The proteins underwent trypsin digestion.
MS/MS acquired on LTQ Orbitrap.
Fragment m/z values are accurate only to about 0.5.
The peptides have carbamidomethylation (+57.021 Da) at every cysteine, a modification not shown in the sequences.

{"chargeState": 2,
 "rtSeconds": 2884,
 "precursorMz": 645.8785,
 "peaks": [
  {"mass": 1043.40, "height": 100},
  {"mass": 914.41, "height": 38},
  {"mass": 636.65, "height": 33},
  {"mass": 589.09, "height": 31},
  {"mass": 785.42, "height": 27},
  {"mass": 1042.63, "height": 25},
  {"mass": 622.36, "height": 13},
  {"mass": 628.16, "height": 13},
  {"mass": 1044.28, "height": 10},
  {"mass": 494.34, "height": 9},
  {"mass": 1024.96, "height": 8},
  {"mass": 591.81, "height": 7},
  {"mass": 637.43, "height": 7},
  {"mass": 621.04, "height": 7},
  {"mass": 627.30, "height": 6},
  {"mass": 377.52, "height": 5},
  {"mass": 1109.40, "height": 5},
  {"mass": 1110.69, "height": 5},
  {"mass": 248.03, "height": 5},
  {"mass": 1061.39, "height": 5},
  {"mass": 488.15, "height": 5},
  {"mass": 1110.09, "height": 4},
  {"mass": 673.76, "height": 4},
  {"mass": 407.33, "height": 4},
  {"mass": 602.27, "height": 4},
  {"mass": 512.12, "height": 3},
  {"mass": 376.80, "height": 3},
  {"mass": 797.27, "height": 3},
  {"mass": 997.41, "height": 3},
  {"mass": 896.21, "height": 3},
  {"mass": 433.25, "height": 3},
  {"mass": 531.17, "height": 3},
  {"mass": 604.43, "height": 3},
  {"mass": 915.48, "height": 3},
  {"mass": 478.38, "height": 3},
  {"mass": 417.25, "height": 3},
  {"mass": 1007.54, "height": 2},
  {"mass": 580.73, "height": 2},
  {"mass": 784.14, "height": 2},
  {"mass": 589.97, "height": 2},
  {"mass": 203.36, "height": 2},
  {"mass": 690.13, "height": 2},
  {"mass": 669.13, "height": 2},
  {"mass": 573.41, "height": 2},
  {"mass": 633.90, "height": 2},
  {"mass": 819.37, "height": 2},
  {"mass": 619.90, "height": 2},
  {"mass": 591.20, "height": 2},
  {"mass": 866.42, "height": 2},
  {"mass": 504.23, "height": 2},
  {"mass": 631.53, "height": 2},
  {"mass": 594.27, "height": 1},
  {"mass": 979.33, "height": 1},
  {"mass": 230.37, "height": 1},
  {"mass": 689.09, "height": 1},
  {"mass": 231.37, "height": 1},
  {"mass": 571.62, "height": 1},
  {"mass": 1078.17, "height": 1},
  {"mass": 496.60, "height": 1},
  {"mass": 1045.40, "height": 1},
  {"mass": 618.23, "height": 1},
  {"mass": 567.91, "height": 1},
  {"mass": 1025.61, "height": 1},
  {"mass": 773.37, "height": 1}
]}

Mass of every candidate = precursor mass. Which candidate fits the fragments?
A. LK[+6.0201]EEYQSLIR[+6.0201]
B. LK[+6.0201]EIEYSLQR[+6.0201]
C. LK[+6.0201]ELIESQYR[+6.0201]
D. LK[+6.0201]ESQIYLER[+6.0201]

A - LK[+6.0201]EEYQSLIR[+6.0201]. Looking at matched b and y ions, we get 13 for A, 6 for B, 7 for C and 6 for D.

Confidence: near certain, 99%
Interpreted peaks: b2 = 248.03 | y3 = 407.33 | a4 = 478.38 | b4-H2O = 488.15 | y4 = 494.34 | y9^2 = 589.09 | y5-H2O = 604.43 | y5 = 622.36 | prec-H2O^2 = 636.65 | y6 = 785.42 | b6 = 797.27 | y7 = 914.41 | y7 isotope = 915.48 | b8 = 997.41 | y8 = 1043.40 | y8 isotope = 1044.28 | b9 = 1110.69